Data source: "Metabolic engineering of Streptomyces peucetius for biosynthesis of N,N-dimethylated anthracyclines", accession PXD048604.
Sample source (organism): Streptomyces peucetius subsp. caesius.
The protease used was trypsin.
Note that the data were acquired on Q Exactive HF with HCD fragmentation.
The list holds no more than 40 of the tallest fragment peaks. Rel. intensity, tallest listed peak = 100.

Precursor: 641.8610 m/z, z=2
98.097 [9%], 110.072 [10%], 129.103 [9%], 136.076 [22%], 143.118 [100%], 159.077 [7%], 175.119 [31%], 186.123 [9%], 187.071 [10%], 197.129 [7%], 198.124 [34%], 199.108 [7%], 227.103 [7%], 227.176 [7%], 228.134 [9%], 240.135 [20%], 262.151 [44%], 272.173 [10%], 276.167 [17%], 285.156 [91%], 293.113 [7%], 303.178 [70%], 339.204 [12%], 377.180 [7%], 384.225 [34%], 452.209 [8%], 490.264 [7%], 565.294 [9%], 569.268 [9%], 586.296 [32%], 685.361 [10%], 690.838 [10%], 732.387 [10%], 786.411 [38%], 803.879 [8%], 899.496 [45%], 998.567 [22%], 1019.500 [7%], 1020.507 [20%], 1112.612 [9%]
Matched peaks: y1 +R (175.119) | y2 +Q (303.178) | y5 +PAD (586.296) | y6 +V (685.361) | y7 +T (786.411) | y8 +L (899.496) | y9 +V (998.567) | y10 +N (1112.612) | b2 +(+57.02)-IN (285.156) | b3 +V (384.225) | y5-NH3 (569.268) | a1 (143.118) | internal AD-CO (159.077) | internal AD (187.071) | internal VP (197.129)
Sequences that fit:
* (+57.02)-INVLTVPADQR (prob. 85%)
* something else (prob. 15%)
Theoretical neutral mass: 1281.7041 Da
Mass error: +2.6 ppm
Backbone bonds with an ion: 8 of 10
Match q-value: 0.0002
Measured neutral mass: 1281.707 Da
Stretches of unproven order: P7-D9